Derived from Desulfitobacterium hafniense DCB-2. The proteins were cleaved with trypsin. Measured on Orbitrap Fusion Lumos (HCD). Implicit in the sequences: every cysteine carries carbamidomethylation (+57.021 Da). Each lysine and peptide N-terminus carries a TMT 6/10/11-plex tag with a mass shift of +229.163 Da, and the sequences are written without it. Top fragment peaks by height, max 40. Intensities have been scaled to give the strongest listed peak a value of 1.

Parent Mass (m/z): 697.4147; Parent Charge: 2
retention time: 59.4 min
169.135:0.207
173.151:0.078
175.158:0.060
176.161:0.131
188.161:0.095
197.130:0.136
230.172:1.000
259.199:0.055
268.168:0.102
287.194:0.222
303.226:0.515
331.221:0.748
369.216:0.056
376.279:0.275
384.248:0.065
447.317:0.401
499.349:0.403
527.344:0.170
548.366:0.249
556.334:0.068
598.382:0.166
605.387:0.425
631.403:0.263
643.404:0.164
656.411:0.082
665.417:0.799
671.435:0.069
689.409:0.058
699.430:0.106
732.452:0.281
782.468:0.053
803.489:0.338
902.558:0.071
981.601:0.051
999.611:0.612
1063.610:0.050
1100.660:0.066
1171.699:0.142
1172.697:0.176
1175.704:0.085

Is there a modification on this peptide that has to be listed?
Yes. On the peptide: oxidation on M6.

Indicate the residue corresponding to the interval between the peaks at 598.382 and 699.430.
They sit 101.048 apart, and that matches threonine (T) (residue mass 101.048).

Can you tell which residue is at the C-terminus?
K (lysine).

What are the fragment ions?
376.279 y1 +K
447.317 y2 +A
548.366 y3 +T
1063.610 y8
331.221 b1 +T
527.344 b3 +PV
598.382 b4 +A
699.430 b5 +T
631.403 y4-CH4SO
732.452 y5-CH4SO
803.489 y6-CH4SO
902.558 y7-CH4SO
999.611 y8-CH4SO
782.468 b6-CH4SO
303.226 a1
499.349 a3
671.435 a5
665.417 precursor-CH4SO²⁺
268.168 internal PVA
369.216 internal PVAT
230.172 whole tag

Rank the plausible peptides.
TPVATM[Oxidation]TAK
Match confidence: very high